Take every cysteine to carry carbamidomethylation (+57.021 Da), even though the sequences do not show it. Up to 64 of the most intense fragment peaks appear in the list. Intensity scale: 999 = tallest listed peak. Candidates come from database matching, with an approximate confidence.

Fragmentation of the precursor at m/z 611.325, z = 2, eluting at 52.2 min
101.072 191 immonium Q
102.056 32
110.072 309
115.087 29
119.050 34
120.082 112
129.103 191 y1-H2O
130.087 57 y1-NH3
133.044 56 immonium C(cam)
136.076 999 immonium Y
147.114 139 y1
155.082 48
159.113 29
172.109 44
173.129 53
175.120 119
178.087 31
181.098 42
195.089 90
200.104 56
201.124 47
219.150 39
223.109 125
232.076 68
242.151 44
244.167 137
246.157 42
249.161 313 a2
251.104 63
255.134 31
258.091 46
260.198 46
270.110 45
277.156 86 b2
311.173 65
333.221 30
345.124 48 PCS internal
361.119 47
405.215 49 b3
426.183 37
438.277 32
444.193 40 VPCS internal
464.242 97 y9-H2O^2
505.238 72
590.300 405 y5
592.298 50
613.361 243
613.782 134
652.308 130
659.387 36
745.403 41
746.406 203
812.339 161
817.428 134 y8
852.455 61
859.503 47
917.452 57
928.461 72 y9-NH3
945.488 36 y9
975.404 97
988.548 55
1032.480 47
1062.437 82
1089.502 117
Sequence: YLQAGVPCSVK (confidence 90%)
Calculated mass: 1220.6223 Da | Bond coverage: 4 of 10 | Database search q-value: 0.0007 | Protein: FACT complex subunit POB3 (POB3, Q5ALL8) | Organism: Candida albicans

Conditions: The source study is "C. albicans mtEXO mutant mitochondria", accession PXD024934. The sample was sourced from Candida albicans. Sample details: material: isolated mitochondria; extract: FASP trypsin digest. Proteolysis: trypsin. For these measurements the instrument was LTQ Orbitrap Elite and fragmentation was done by HCD.